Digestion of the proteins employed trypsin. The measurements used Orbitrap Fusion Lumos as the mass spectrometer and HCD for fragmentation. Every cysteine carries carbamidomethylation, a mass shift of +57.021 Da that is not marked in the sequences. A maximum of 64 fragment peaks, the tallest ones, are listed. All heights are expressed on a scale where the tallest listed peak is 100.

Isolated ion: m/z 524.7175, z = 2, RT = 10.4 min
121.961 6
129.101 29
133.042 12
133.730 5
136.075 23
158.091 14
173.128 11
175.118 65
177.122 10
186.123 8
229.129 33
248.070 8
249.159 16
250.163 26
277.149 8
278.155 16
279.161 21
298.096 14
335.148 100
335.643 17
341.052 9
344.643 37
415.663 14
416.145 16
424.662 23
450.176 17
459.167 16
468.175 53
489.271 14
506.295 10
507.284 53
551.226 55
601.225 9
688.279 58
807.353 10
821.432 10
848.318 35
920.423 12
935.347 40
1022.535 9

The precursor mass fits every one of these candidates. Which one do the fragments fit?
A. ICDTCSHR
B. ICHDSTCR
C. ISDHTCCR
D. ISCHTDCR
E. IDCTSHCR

Select D (ISCHTDCR). Matched fragment ions of the b and y series: 3 for A, 4 for B, 6 for C, 10 for D and 4 for E.

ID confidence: very high, 99%
Peak annotations: 175.12 y1, 335.15 y2, 450.18 y3, 551.23 y4, 688.28 y5, 344.64 y5(2+), 848.32 y6, 424.66 y6(2+), 935.35 y7, 468.18 y7(2+), 158.09 y1-NH3, 335.64 y5-H2O(2+), 415.66 y6-H2O(2+), 416.15 y6-NH3(2+), 459.17 y7-H2O(2+), 173.13 a2, 248.07 internal SC, 298.10 internal CH, 133.04 Imm-C(cam)